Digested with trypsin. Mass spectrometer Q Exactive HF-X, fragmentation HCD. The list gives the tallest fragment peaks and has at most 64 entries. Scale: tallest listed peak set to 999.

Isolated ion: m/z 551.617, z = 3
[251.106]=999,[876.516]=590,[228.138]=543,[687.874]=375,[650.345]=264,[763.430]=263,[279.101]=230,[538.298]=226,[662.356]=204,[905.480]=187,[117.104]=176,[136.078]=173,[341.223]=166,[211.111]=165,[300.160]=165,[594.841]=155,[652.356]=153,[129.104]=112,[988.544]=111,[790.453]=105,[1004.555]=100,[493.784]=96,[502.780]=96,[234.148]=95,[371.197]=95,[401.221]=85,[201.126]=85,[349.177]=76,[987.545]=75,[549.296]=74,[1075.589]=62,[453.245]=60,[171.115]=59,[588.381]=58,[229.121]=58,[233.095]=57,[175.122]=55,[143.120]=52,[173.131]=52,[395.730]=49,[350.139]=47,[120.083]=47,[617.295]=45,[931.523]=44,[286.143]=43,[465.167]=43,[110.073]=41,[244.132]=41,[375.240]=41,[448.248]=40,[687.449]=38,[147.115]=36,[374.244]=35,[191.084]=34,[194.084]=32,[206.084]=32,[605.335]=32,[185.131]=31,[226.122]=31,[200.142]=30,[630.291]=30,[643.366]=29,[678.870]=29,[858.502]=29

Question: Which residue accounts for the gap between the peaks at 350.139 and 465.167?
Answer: The gap is 115.028, which matches aspartate (D), residue mass 115.027.

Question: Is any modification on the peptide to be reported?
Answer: Negative.

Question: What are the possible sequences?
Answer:
- DYADIAVDKGTEISR [confident]

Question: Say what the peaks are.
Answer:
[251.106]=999 a2,[876.516]=590 unknown,[228.138]=543 unknown,[687.874]=375 y13^2+,[650.345]=264 unknown,[763.430]=263 unknown,[279.101]=230 b2,[538.298]=226 y10^2+,[662.356]=204 y6,[905.480]=187 y8,[117.104]=176 unknown,[136.078]=173 imm. Y,[341.223]=166 unknown,[211.111]=165 unknown,[300.160]=165 int. ADI,[594.841]=155 y11^2+,[652.356]=153 y12^2+,[129.104]=112 unknown,[988.544]=111 unknown,[790.453]=105 y7,[1004.555]=100 y9,[493.784]=96 unknown,[502.780]=96 y9^2+,[234.148]=95 unknown,[371.197]=95 int. ADIA,[401.221]=85 unknown,[201.126]=85 int. IS,[349.177]=76 unknown,[987.545]=75 unknown,[549.296]=74 unknown,[1075.589]=62 y10,[453.245]=60 y8^2+,[171.115]=59 int. AV,[588.381]=58 unknown,[229.121]=58 int. DI,[233.095]=57 unknown,[175.122]=55 y1,[143.120]=52 int. AV-28,[173.131]=52 int. IS-28,[395.730]=49 y7^2+,[350.139]=47 b3,[120.083]=47 unknown,[617.295]=45 unknown,[931.523]=44 unknown,[286.143]=43 int. AVD,[465.167]=43 b4,[110.073]=41 unknown,[244.132]=41 y4-17^2+,[375.240]=41 y3,[448.248]=40 unknown,[687.449]=38 unknown,[147.115]=36 unknown,[374.244]=35 unknown,[191.084]=34 unknown,[194.084]=32 unknown,[206.084]=32 unknown,[605.335]=32 y5,[185.131]=31 int. IA,[226.122]=31 unknown,[200.142]=30 unknown,[630.291]=30 unknown,[643.366]=29 unknown,[678.870]=29 y13-18^2+,[858.502]=29 unknown
Apparently also in the isolation window: VQLITTVDSK (2+), giving y1 = 147.115, b2 = 228.138, y2 = 234.148, b3 = 341.223, y3 = 349.177, y4 = 448.248, y5 = 549.296, y6 = 650.345, y7 = 763.430, y8 = 876.516